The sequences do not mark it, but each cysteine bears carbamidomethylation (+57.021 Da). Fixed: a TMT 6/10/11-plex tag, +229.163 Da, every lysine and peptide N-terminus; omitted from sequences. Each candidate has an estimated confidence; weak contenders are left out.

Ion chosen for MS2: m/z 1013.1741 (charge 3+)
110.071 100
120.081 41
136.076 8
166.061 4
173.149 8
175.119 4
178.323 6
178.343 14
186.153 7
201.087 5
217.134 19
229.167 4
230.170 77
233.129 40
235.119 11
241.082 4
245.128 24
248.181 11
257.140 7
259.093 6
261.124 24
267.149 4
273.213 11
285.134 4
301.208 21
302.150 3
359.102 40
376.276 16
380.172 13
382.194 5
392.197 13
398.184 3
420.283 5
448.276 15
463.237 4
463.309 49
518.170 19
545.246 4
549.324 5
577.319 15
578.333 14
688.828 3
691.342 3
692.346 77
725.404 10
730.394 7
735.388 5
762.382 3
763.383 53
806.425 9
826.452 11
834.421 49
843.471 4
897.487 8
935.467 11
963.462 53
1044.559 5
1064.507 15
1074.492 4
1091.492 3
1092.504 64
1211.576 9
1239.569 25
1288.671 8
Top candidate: AFEDAAEEFHPYIPFFATFDSK
Confidence: almost certain
PTMs: only the fixed ones | Elemental formula: C140[13C]8H203N27[15N]2O40 | Theoretical neutral mass: 3036.4951 Da | Explained intensity: 85% | Backbone bonds with an ion: 17 of 21 | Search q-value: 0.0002 | Organism: Homo sapiens | Neutral mass: 3036.500 Da
Identified fragments: [(110.071, "imm(H)"), (120.081, "imm(F)"), (136.076, "imm(Y)"), (201.087, "AE internal"), (217.134, "PF-CO internal"), (230.170, "intact tag"), (233.129, "PY-CO internal"), (235.119, "HP internal"), (241.082, "EE-H2O internal"), (245.128, "PF internal"), (257.140, "FH-CO internal"), (259.093, "EE internal"), (261.124, "PY internal"), (273.213, "a(1)"), (285.134, "FH internal"), (301.208, "b(1)"), (376.276, "y(1)"), (392.197, "PFF internal"), (398.184, "HPY internal"), (420.283, "a(2)"), (448.276, "b(2)"), (463.237, "PFFA internal"), (463.309, "y(2)"), (549.324, "a(3)"), (577.319, "b(3)"), (578.333, "y(3)"), (692.346, "b(4)"), (725.404, "y(4)"), (735.388, "a(5)"), (763.383, "b(5)"), (806.425, "a(6)"), (826.452, "y(5)"), (834.421, "b(6)"), (897.487, "y(6)"), (935.467, "a(7)"), (963.462, "b(7)"), (1044.559, "y(7)"), (1064.507, "a(8)"), (1074.492, "b(8)-H2O"), (1092.504, "b(8)"), (1211.576, "a(9)"), (1239.569, "b(9)"), (1288.671, "y(9)")]

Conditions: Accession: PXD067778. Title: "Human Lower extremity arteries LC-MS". Sample origin: Homo sapiens. Sample conditions: material: lower extremity artery. Digestion enzyme: trypsin. Tandem mass spectra were obtained on TripleTOF 5600 by means of HCD fragmentation.